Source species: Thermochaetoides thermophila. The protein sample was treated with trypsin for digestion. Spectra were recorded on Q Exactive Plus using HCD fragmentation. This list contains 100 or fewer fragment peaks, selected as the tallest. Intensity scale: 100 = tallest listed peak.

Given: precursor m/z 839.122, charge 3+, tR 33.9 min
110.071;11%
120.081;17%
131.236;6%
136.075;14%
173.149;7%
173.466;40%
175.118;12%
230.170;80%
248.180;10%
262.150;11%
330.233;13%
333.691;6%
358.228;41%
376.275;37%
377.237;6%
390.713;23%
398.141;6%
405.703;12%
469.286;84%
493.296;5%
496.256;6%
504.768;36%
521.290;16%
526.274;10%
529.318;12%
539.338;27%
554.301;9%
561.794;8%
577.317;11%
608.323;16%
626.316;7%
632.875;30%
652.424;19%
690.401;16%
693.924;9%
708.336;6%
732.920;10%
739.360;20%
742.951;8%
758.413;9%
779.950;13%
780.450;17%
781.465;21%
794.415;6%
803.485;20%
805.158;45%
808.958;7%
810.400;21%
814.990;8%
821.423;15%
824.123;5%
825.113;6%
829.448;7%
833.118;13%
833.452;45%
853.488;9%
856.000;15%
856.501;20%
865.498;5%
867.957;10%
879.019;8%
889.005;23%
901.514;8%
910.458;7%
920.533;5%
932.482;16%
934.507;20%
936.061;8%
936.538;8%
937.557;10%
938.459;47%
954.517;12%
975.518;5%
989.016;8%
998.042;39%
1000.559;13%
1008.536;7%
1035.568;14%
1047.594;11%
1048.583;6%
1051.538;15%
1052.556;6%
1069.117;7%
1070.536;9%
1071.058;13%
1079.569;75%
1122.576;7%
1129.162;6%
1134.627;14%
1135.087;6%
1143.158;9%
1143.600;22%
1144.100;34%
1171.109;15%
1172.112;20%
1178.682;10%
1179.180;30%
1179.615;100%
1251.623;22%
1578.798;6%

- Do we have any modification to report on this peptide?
  Yep: a TMT 6/10/11-plex tag on the N-terminus and a TMT 6/10/11-plex tag on K17.

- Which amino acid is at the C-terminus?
  The residue is lysine (K).

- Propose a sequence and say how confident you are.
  {"(tmt)-QYSMAQIAELVDREIYK(tmt)": "very strong"}

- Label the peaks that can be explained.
    136.075 immonium Y
  230.170 intact tag
  330.233 a1
  358.228 b1
  376.275 y1
  469.286 y5^2
  493.296 a2
  521.290 b2
  539.338 y2
  608.323 b3
  632.875 y8^2
  652.424 y3
  732.920 y10^2
  739.360 b4
  780.450 y11-H2O^2
  781.465 y4
  810.400 b5
  833.118 p-H2O^3
  833.452 p-NH3^3
  853.488 y12^2
  867.957 b13^2
  889.005 y13^2
  910.458 a6
  920.533 y5-NH3
  932.482 b14^2
  937.557 y5
  938.459 b6
  954.517 y14^2
  989.016 b15^2
  998.042 y15^2
  1035.568 y6-NH3
  1051.538 b7
  1071.058 y16-NH3^2
  1079.569 y16^2
  1122.576 b8
  1134.627 y7-NH3
  1251.623 b9
  1578.798 b12

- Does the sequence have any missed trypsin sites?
  The enzyme failed to cut after R13, giving a count of 1.